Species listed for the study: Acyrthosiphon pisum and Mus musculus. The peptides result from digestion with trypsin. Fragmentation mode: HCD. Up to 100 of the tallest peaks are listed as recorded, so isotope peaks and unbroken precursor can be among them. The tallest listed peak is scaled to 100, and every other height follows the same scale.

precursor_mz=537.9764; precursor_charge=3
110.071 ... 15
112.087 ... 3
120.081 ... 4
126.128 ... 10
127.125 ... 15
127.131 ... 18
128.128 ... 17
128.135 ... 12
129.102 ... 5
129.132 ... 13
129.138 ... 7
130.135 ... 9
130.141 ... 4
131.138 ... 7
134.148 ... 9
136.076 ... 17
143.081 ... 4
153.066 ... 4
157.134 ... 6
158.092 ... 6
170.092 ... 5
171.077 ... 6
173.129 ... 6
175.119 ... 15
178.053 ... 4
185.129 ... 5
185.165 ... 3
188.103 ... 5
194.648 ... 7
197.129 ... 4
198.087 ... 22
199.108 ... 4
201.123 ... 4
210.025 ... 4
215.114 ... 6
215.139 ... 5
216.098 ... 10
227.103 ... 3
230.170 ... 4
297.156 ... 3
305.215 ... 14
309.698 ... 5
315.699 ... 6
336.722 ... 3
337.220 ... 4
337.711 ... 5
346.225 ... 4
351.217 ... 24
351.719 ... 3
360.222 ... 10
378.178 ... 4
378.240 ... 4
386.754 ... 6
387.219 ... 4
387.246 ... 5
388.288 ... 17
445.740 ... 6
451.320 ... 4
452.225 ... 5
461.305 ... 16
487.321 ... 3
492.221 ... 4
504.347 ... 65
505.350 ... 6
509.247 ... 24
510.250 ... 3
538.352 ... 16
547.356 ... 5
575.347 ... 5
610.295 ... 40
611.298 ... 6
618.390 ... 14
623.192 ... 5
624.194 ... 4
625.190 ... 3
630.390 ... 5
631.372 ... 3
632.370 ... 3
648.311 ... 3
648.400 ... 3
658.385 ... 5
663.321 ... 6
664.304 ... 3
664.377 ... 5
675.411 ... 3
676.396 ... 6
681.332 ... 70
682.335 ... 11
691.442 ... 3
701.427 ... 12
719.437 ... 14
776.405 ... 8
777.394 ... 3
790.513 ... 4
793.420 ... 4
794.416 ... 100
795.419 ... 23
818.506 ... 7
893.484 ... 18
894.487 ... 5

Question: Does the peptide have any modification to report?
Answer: Yes. What should be reported: a TMTpro tag on K2.

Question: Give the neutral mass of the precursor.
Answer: The value is 1610.907 Da, the product of (m/z − 1.00728) and 3.

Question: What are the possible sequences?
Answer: AK(tmtpro)NTVIATGGYGR (very high)

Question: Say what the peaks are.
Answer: 175.119 [y1], 452.225 [y4], 509.247 [y5], 610.295 [y6], 681.332 [y7], 794.416 [y8], 893.484 [y9], 504.347 [b2], 618.390 [b3], 309.698 [b3^2], 719.437 [b4], 360.222 [b4^2], 818.506 [b5], 158.092 [y1-17], 215.114 [y2-17], 378.178 [y3-17], 492.221 [y5-17], 663.321 [y7-18], 664.304 [y7-17], 776.405 [y8-18], 777.394 [y8-17], 487.321 [b2-17], 701.427 [b4-18], 351.217 [b4-18^2], 691.442 [a4], 790.513 [a5], 157.134 [int(IA-28)], 173.129 [int(TV-28)], 185.129 [int(IA)], 188.103 [int(NT-28)], 198.087 [int(NT-18)], 201.123 [int(TV)], 216.098 [int(NT)], 547.356 [int(K(tmtpro)N)], 630.390 [int(K(tmtpro)NT-18)], 648.400 [int(K(tmtpro)NT)], 112.087 [imm R-17], 136.076 [imm Y], 305.215 [intact tag], 126.128 [tag reporter], 127.125 [tag reporter], 127.131 [tag reporter], 128.128 [tag reporter], 128.135 [tag reporter], 129.132 [tag reporter], 129.138 [tag reporter], 130.135 [tag reporter], 130.141 [tag reporter], 131.138 [tag reporter], 134.148 [tag reporter], 351.719 [b4-18^2 isotope], 505.350 [b2 isotope], 510.250 [y5 isotope], 611.298 [y6 isotope], 682.335 [y7 isotope], 795.419 [y8 isotope], 894.487 [y9 isotope]